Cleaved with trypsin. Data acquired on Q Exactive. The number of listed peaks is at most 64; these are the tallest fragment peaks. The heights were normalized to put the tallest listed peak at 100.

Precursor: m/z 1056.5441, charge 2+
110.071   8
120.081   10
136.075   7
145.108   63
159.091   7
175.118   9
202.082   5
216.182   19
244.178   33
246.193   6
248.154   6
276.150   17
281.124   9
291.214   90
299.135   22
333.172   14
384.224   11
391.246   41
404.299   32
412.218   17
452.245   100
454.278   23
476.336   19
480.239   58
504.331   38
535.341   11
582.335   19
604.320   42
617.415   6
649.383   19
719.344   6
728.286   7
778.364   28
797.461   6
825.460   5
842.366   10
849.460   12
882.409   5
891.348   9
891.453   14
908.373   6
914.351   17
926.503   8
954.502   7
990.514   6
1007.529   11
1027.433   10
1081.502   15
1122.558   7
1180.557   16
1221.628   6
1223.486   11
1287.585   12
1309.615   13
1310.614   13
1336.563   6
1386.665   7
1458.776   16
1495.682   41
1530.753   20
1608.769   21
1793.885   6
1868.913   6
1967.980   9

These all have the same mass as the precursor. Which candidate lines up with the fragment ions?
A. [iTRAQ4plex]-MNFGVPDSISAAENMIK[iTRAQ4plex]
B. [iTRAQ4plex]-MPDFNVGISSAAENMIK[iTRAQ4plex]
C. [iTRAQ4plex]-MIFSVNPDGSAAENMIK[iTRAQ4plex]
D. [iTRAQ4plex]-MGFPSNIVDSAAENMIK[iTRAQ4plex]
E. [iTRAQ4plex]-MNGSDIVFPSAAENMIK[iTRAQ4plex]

Choice D, [iTRAQ4plex]-MGFPSNIVDSAAENMIK[iTRAQ4plex]. Matched fragment ions of the b and y series: 8 for A, 8 for B, 7 for C, 14 for D and 7 for E.

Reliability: 0.90
Matched peaks:
- 120.081: immonium F
- 145.108: intact tag
- 248.154: a1+
- 276.150: b1+
- 281.124: internal PSN-H2O
- 291.214: y1+
- 299.135: internal PSN
- 333.172: b2+
- 404.299: y2+
- 412.218: internal PSNI
- 452.245: a3+
- 480.239: b3+
- 535.341: y3+
- 649.383: y4+
- 778.364: b6+
- 849.460: y6+
- 891.453: b7+
- 990.514: b8+
- 1007.529: y8+
- 1122.558: y9+
- 1221.628: y10+